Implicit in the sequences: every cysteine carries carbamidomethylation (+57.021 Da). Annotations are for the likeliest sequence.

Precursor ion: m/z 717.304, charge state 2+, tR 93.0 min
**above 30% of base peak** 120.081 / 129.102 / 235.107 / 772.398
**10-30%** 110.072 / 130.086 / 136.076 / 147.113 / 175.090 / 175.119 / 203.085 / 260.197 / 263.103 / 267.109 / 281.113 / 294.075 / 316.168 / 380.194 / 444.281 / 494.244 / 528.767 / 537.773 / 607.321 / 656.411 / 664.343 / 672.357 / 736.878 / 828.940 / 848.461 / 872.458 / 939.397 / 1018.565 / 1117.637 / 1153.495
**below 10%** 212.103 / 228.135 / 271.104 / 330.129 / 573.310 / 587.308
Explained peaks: y2 281.113, b2 267.109, b3 380.194, b5 607.321, b6 664.343, b8 939.397, b10 1153.495, y2-H2O 263.103, internal DVD 330.129, imm(H) 110.072, imm(F) 120.081
Likeliest peptide: EHINLGCDVDFD
Estimated probability: 99%
Modified residues: only the fixed ones
Molecular formula: C60H88N16O23S
Matched intensity: 34%
Source protein: Non-selective voltage-gated ion channel VDAC1 (Vdac1, Q60932)
Protein positions: 134-145
Protein's organism: Mus musculus
Observed mass: 1432.593 Da
Stretches of unproven order: E1-H2, N4-L5, C7-D8, V9-D10, F11-D12

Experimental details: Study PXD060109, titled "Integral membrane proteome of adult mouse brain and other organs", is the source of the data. This one is from Mus musculus. Experimental condition: genotype: wild type; material: heart; extract: integral membrane fraction (carbonate-extracted); time: adult. Protein digestion was performed with trypsin.